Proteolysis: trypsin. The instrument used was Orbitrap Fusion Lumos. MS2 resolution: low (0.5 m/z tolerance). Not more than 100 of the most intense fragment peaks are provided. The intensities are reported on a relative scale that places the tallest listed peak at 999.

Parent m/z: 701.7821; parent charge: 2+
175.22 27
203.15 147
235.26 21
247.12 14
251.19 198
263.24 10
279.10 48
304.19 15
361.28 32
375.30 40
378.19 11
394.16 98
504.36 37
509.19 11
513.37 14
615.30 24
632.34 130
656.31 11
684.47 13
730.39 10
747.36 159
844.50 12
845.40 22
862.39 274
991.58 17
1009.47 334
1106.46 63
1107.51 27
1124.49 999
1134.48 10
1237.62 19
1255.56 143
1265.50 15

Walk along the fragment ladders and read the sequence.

The precursor, m/z 701.7821 with charge state 2+, has neutral mass 1401.550 Da.

y series, read from the C-terminus, starting from water plus a proton (19.018):
y1 175.22: +156.20 = R
y2 304.19: +128.97 = E
y3 375.30: +71.11 = A
y4 504.36: +129.06 = E
y5 632.34: +127.98 = K/Q
y6 747.36: +115.02 = D
y7 862.39: +115.03 = D
y8 1009.47: +147.08 = F
y9 1124.49: +115.02 = D
y10 1255.56: +131.07 = M
The whole peptide (MH+) lies 147.00 above the last y ion, matching F

Starting from a proton (1.007), the b series reads from the N-terminus:
b2 279.10: +278.09 = a gap consistent with D + Y, or F + M, or M + M(+15.99)
b3 394.16: +115.06 = D
b5 656.31: +262.15 = a gap consistent with D + F, or D + M(+15.99), or M + M, or V + Y

The matched sequence, FMDFDDQEAER, has a theoretical mass of 1401.551 Da. Note that the steps do not separate K from Q.

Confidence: 99%
Annotation: 175.22 = y1; 304.19 = y2; 375.30 = y3; 504.36 = y4; 632.34 = y5; 747.36 = y6; 862.39 = y7; 1009.47 = y8; 1124.49 = y9; 1255.56 = y10; 279.10 = b2; 394.16 = b3; 656.31 = b5; 615.30 = y5-NH3; 845.40 = y7-NH3; 1106.46 = y9-H2O; 251.19 = a2